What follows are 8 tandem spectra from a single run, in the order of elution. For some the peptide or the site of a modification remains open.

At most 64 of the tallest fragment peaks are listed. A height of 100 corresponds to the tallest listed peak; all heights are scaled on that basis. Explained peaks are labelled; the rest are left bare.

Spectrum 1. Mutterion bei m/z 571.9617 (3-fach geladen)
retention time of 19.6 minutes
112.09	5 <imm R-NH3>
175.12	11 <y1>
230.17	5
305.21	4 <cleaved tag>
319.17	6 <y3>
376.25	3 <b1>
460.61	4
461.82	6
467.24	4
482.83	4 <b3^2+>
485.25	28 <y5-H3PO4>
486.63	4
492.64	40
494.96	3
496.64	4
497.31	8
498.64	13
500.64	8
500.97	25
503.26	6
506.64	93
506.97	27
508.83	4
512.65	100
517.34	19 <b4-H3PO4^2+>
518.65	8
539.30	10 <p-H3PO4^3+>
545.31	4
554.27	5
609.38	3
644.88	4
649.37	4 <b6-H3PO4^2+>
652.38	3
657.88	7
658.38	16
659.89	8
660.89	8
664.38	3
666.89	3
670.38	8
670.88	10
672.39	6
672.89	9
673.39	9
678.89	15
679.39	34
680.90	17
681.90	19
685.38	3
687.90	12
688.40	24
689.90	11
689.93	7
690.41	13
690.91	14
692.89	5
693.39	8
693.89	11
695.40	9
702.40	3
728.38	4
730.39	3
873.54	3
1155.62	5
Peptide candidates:
* (+304.21)-AK(+304.21)RS(+79.97)PS(+79.97)GSR, probability 85%
Modified residues: a TMTpro tag on the N-terminus, a TMTpro tag on K2, phosphorylation on S4 and phosphorylation on S6
Mass error: +0.7 ppm
Backbone bonds with an ion: 4 of 8
Source protein: U2 snRNP-associated SURP motif-containing protein (U2SURP, O15042)
Measured neutral mass: 1712.863 Da

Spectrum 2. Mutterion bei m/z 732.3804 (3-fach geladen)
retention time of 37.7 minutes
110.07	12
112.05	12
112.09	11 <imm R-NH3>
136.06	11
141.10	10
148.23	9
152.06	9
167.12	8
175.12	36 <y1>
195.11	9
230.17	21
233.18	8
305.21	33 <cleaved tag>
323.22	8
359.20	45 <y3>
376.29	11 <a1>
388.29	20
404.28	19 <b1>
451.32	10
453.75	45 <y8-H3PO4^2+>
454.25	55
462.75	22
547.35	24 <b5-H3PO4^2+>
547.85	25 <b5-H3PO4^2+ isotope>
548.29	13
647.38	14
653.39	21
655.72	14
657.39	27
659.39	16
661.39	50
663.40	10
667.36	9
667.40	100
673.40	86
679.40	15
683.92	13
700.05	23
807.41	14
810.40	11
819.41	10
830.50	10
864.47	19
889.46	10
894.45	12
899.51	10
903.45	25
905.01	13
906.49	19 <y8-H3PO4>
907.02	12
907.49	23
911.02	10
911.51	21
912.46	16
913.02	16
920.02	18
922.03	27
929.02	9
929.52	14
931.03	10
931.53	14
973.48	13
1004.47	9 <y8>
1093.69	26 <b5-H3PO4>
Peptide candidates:
* (+304.21)-VK(+304.21)SST(+79.97)PPRQS(+79.97)PSR, probability 80%
* (+304.21)-VK(+304.21)S(+79.97)STPPRQS(+79.97)PSR, probability 5%
Positional isomers that this scan does not fully resolve.
Source protein: Serine/arginine repetitive matrix protein 2 (SRRM2, Q9UQ35)
Measured neutral mass: 2194.119 Da

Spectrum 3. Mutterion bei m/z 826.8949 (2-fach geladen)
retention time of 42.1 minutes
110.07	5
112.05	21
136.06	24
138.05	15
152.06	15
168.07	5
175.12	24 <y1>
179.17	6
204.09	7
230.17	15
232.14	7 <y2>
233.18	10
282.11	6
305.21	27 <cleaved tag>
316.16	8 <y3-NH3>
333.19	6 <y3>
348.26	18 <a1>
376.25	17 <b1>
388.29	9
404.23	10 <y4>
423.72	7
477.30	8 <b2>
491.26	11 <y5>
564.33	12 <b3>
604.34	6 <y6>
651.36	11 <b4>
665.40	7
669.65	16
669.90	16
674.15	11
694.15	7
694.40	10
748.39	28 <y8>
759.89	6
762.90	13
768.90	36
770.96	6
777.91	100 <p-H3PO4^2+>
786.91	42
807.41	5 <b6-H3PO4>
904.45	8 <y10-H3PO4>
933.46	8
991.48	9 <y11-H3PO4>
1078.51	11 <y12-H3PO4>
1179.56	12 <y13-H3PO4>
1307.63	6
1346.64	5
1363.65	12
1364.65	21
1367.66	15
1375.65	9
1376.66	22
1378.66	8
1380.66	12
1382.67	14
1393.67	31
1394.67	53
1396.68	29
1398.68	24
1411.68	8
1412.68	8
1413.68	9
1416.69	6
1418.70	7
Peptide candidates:
* (+304.21)-ATSSSS(+79.97)GSLSATGR, probability 60%
* (+304.21)-ATSSS(+79.97)SGSLSATGR, probability 35%
Positional isomers that this scan does not fully resolve.
Source protein: Lamin-B2 (LMNB2, Q03252)
Measured neutral mass: 1651.775 Da

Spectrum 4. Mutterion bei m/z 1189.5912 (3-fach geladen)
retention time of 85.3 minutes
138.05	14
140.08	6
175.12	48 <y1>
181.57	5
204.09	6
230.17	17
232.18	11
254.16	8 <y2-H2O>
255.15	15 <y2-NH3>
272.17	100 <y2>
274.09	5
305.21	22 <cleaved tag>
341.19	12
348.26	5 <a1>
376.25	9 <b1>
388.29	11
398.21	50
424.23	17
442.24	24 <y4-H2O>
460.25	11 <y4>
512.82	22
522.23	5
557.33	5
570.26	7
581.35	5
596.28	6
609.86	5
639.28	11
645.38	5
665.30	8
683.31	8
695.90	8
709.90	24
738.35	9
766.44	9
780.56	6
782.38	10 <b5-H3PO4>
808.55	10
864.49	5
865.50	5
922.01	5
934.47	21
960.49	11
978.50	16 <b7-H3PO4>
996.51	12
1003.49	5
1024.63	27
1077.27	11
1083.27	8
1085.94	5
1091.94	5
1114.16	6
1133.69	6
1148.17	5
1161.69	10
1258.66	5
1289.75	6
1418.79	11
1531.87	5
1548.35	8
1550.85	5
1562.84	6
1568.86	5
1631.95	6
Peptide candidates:
* (+304.21)-AVS(+79.97)AS(+79.97)PVISATSSGAGVPGGLFRAEPLYSTPR, probability 25%
* (+304.21)-AVS(+79.97)ASPVISATSSGAGVPGGLFRAEPLYST(+79.97)PR, probability 10%
* (+304.21)-AVSAS(+79.97)PVISATSSGAGVPGGLFRAEPLYST(+79.97)PR, probability 5%
Positional isomers that this scan does not fully resolve.
Measured neutral mass: 3565.752 Da

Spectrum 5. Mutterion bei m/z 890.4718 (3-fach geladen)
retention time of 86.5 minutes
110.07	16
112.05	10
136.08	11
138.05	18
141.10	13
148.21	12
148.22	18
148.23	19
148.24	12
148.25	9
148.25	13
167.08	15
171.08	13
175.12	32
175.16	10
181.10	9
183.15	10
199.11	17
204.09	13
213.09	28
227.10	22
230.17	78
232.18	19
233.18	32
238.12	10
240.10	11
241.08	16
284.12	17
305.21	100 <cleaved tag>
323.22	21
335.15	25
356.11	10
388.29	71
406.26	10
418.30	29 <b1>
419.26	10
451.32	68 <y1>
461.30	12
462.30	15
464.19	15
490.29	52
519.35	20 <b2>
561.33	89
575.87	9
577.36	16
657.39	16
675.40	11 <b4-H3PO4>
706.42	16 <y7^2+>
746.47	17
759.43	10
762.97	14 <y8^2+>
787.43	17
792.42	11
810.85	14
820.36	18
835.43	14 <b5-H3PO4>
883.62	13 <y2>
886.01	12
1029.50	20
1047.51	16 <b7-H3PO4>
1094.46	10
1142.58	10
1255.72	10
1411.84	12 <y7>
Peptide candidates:
* (+304.21)-LTSS(+79.97)C(+57.02)PDLPSQTDK(+304.21)K(+304.21), probability 55%
* (+304.21)-LTS(+79.97)SC(+57.02)PDLPSQTDK(+304.21)K(+304.21), probability 45%
Positional isomers that this scan does not fully resolve.
Source protein: Syntaxin-17 (STX17, P56962)
Measured neutral mass: 2668.394 Da

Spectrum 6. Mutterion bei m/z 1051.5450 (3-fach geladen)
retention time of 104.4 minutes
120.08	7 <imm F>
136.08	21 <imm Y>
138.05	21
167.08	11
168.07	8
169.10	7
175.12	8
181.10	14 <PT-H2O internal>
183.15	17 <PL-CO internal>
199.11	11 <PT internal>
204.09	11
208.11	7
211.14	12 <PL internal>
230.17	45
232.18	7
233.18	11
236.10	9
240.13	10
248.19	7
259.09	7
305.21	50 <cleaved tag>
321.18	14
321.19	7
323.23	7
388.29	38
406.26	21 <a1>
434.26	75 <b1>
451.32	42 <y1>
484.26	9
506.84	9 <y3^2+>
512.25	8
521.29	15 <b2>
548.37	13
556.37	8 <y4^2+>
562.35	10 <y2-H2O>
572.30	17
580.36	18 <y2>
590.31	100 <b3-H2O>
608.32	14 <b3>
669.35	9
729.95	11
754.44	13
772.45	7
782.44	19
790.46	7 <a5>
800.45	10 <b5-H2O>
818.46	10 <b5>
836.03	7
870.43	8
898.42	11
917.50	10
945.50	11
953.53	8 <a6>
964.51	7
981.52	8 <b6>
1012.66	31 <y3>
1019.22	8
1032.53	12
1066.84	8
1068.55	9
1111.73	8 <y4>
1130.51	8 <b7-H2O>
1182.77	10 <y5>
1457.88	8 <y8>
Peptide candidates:
* (+304.21)-ESSPLYS(+79.97)PTFSDSTSAVK(+304.21)EK(+304.21), probability 30%
* (+304.21)-ESSPLYSPTFS(+79.97)DSTSAVK(+304.21)EK(+304.21), probability 30%
* (+304.21)-ESSPLYSPT(+79.97)FSDSTSAVK(+304.21)EK(+304.21), probability 30%
Positional isomers that this scan does not fully resolve.
Source protein: Microtubule-associated protein 1B (MAP1B, P46821)
Measured neutral mass: 3151.613 Da

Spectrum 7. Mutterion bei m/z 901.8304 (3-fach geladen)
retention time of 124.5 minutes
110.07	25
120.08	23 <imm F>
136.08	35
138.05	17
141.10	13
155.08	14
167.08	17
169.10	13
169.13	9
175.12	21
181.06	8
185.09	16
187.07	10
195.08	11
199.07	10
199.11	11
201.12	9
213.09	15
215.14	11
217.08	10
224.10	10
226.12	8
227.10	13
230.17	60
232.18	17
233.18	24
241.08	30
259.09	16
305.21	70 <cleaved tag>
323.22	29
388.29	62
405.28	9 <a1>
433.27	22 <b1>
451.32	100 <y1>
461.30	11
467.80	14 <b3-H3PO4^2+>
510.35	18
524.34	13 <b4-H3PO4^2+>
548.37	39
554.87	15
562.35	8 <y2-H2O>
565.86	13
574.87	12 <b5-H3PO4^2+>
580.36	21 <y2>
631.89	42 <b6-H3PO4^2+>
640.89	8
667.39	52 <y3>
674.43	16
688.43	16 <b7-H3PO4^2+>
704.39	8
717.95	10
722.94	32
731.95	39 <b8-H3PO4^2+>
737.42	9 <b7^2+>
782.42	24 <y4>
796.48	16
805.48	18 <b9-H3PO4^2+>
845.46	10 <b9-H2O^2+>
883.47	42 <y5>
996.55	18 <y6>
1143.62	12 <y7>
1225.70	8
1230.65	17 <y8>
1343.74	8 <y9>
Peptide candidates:
* (+304.21)-QK(+304.21)S(+79.97)LTNLSFLTDSEK(+304.21), probability 99%
Modified residues: a TMTpro tag on the N-terminus, a TMTpro tag on K2, phosphorylation on S3 and a TMTpro tag on K15
Mass error: -0.7 ppm
Backbone bonds with an ion: 10 of 14
Source protein: Neuron navigator 1 (NAV1, Q8NEY1)
Measured neutral mass: 2702.469 Da

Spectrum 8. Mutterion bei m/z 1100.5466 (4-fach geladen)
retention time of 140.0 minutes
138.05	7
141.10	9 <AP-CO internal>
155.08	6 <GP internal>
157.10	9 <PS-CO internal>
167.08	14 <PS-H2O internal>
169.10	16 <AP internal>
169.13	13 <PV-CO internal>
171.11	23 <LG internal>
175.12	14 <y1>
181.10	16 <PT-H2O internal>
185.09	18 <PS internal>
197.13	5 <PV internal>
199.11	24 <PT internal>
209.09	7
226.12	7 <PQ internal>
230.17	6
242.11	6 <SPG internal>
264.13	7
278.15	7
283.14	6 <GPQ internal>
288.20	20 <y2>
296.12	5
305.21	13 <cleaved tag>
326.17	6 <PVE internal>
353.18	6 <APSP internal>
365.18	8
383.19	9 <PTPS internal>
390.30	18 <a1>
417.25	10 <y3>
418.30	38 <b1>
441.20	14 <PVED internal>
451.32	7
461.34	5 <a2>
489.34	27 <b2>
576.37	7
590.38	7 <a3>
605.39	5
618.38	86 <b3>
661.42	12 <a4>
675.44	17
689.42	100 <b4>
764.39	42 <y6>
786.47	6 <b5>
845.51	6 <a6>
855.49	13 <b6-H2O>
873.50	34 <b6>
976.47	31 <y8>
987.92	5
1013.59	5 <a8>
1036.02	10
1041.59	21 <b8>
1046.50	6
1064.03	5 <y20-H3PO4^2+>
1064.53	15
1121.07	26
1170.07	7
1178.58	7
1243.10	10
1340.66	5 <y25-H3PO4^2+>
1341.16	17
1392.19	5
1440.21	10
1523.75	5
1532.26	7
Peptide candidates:
* (+304.21)-LAEAPSPAPTPSPTPVEDLGPQTSTSPGRLS(+79.97)PDFAEELR, probability 55%
* (+304.21)-LAEAPSPAPTPSPTPVEDLGPQTSTS(+79.97)PGRLSPDFAEELR, probability 15%
* (+304.21)-LAEAPSPAPTPSPTPVEDLGPQTS(+79.97)TSPGRLSPDFAEELR, probability 5%
Positional isomers that this scan does not fully resolve.
Measured neutral mass: 4398.157 Da

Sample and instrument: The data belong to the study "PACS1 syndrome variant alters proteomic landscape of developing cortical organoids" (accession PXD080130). The material is from Homo sapiens. Recorded for this sample: material: cortical organoids. enzyme=trypsin. Measured on Orbitrap Fusion Lumos (HCD).